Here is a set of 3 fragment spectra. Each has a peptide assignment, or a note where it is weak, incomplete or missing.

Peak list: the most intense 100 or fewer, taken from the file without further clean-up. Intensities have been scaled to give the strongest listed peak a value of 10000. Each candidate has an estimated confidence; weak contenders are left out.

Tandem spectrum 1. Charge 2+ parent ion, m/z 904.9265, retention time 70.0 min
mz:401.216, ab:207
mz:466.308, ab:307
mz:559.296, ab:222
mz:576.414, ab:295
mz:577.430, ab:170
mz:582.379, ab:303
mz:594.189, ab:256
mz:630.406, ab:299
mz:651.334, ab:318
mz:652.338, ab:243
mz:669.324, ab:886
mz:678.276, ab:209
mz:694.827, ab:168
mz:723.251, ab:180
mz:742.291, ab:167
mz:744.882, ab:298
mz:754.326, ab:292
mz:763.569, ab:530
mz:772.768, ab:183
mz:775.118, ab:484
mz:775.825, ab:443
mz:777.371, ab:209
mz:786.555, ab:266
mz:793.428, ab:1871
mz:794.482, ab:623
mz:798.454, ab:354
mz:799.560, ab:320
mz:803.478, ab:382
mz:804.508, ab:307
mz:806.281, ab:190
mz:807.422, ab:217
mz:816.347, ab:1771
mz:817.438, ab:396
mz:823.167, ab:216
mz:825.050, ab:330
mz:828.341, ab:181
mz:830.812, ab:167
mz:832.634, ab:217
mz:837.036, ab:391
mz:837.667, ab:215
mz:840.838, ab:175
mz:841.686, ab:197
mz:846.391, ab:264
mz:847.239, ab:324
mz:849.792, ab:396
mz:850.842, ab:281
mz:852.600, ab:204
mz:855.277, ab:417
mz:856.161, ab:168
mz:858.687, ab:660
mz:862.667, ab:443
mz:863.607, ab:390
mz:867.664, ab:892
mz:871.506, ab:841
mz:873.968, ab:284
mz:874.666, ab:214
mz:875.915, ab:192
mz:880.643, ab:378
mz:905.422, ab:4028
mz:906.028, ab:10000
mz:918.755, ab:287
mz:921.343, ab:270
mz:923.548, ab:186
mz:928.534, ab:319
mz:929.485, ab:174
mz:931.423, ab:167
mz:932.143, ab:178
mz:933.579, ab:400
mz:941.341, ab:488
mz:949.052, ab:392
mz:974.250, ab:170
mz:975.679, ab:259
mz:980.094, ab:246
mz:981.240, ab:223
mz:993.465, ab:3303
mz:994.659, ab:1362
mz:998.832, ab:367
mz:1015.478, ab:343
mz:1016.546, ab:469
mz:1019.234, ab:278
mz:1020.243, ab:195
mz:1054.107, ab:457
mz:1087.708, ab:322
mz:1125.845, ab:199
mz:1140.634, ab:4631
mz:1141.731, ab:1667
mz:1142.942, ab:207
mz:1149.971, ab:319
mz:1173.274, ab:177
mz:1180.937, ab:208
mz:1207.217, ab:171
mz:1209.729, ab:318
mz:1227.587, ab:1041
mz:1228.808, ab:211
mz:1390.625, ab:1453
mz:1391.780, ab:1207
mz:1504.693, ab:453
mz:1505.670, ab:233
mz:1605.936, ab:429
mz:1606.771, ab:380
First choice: SDLSRAYSLFSYNTQG [90%]
Mods: none
Precursor mass error: +0.4 ppm
Backbone bonds with an ion: 5 of 15
Source protein: Serum amyloid P-component (APCS, P02743)
Fragment annotation: 694.83: y(12)-H2O²⁺; 816.35: y(7); 1227.59: b(11); 1390.63: b(12); 1504.69: b(13); 1606.77: y(14)

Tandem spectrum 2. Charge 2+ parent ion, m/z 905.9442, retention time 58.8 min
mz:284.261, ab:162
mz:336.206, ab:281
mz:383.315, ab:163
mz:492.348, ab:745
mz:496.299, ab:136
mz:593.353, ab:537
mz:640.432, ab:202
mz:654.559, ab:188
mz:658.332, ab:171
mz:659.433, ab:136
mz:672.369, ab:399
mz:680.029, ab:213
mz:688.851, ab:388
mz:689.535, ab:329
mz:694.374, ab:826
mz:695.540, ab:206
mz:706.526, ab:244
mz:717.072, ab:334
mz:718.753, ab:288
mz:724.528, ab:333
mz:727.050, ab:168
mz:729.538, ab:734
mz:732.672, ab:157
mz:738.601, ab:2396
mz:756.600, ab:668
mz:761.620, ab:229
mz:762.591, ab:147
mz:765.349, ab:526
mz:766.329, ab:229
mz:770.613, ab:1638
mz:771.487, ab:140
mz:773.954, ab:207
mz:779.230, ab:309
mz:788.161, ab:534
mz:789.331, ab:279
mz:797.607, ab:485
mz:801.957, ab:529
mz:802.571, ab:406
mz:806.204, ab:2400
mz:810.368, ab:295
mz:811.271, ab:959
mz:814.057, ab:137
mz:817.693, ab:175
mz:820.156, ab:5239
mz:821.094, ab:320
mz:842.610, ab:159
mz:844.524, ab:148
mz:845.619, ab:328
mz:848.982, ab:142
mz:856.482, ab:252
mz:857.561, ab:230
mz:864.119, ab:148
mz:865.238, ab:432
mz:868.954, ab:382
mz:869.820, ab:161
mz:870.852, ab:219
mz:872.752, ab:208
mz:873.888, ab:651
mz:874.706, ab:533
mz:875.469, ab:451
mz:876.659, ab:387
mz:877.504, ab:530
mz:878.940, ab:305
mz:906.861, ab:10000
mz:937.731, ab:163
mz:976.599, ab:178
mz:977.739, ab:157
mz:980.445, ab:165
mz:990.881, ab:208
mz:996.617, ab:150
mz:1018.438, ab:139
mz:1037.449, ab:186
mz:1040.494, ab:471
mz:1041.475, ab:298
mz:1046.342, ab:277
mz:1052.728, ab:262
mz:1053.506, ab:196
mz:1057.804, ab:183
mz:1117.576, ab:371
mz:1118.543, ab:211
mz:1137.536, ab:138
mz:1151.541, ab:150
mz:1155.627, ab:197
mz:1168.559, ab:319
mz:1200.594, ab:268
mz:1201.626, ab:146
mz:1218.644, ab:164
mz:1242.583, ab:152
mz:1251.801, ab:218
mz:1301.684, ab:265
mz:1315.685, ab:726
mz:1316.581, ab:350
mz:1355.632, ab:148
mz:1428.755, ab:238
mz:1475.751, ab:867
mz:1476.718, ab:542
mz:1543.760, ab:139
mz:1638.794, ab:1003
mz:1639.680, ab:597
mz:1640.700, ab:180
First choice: VPADIFQM[Oxidation]QATTRYPG [90%]
Mods: oxidation on M8
Precursor mass error: +1.0 ppm
Backbone bonds with an ion: 9 of 15
Source protein: Fibulin-5 (FBLN5, Q9UBX5)
Fragment annotation: 496.30: b(5); 658.33: y(11)²⁺; 694.37: y(6); 875.47: y(8)-H2O; 1040.49: y(9); 1117.58: b(10); 1151.54: y(10)-NH3; 1168.56: y(10); 1200.59: b(11)-H2O; 1201.63: b(11)-NH3; 1218.64: b(11); 1301.68: b(12)-H2O; 1315.69: y(11); 1428.76: y(12); 1475.75: b(13); 1543.76: y(13); 1638.79: b(14)

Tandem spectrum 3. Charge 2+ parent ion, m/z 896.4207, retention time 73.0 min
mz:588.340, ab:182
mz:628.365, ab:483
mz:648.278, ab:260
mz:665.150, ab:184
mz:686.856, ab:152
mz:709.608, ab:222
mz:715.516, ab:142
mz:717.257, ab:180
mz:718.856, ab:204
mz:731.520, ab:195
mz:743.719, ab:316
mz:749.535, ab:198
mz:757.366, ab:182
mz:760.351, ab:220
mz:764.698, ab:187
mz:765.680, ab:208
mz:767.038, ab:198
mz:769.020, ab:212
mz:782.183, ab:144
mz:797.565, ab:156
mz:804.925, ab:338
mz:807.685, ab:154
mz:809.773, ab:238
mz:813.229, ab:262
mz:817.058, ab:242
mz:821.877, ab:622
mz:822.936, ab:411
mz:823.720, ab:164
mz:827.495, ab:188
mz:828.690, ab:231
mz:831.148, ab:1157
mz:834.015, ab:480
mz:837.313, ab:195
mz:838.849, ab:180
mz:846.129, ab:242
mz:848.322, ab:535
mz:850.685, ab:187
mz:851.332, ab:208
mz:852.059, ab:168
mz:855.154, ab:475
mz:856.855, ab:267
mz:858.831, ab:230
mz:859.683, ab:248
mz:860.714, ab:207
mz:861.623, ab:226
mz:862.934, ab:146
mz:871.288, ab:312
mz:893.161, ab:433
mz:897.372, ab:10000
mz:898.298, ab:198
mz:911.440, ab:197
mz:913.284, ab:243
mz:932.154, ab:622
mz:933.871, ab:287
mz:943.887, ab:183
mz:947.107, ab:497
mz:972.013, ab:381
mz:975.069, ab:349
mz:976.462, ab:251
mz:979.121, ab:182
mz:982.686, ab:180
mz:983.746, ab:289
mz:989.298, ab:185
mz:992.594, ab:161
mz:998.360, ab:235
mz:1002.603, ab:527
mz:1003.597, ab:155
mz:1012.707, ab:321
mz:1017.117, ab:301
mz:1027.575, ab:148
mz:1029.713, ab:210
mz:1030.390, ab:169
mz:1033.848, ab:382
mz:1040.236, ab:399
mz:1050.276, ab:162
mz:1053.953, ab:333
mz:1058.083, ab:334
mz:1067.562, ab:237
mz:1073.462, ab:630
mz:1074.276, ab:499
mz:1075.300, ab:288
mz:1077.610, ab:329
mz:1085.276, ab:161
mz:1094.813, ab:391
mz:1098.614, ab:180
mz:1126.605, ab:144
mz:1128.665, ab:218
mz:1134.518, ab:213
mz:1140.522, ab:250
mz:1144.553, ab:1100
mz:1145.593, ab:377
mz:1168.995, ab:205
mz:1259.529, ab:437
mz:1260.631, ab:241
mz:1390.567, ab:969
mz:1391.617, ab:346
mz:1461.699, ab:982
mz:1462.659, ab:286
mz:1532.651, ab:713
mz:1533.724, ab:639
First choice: NEDLRSWTAADMAAQI [70%] / something unlisted [30%]
Fragment annotation: 648.28: y(6); 821.88: b(15)-H2O²⁺; 1073.46: b(9); 1144.55: b(10); 1259.53: b(11); 1390.57: b(12); 1532.65: b(14)

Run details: Derived from Homo sapiens. The sample: material: tumor tissue; clinical group: clear cell renal cell carcinoma; extract: HLA class II peptides (Tü39 and L243 immunoprecipitation). The analysis was done without digesting the sample with a protease. Recorded with CID fragmentation (instrument: LTQ Orbitrap).